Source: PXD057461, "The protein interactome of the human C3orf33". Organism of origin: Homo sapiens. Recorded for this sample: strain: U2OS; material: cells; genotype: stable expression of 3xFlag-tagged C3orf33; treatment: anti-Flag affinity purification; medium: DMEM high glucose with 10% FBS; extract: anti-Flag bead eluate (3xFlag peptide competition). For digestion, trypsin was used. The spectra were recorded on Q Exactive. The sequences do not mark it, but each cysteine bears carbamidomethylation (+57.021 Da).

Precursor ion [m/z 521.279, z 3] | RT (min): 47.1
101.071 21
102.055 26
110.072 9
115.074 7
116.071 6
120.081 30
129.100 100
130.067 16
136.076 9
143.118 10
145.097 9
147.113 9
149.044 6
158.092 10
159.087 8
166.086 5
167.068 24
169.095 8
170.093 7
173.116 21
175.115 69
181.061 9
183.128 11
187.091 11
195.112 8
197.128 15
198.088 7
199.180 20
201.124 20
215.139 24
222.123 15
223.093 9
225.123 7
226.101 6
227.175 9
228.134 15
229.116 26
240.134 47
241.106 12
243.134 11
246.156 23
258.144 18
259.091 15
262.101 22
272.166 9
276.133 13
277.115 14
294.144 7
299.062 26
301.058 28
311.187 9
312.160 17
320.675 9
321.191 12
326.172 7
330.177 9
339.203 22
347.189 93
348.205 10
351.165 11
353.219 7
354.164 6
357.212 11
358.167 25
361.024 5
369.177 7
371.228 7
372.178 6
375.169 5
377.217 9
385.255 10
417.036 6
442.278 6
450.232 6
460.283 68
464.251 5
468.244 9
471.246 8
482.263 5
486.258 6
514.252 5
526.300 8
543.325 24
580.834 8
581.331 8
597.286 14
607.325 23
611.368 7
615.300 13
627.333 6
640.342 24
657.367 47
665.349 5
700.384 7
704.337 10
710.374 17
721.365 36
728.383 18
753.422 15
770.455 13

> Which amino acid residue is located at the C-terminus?
Arginine, symbol R.

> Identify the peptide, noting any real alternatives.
{"EKVEEILNM[+15.9949]LTAR": "high, 99%"}

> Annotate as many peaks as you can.
a1 = 102.055, y1-NH3 = 158.092, b2-H2O = 240.134, y2 = 246.156, b2 = 258.144, y3-NH3 = 330.177, b3-H2O = 339.203, internal EEI-H2O = 354.164, b3 = 357.212, internal EEI = 372.178, internal LNM[+15.9949] = 375.169, y4-H2O = 442.278, y4 = 460.283, b4-H2O = 468.244, internal VEEI = 471.246, b4 = 486.258, y5-CH4SO = 543.325, b5-H2O = 597.286, y5 = 607.325, b5 = 615.300, y6-CH4SO = 657.367, a6 = 700.384, y6-NH3 = 704.337, b6-H2O = 710.374, y6 = 721.365, b6 = 728.383, y7-CH4SO = 770.455

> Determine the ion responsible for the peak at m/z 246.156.
You are looking at y2 at m/z 246.156, which corresponds to the last 2 residues (AR), charge 1+.

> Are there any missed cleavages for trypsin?
1; cleavage was missed after K2.

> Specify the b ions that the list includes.
b2, b3, b4, b5 and b6.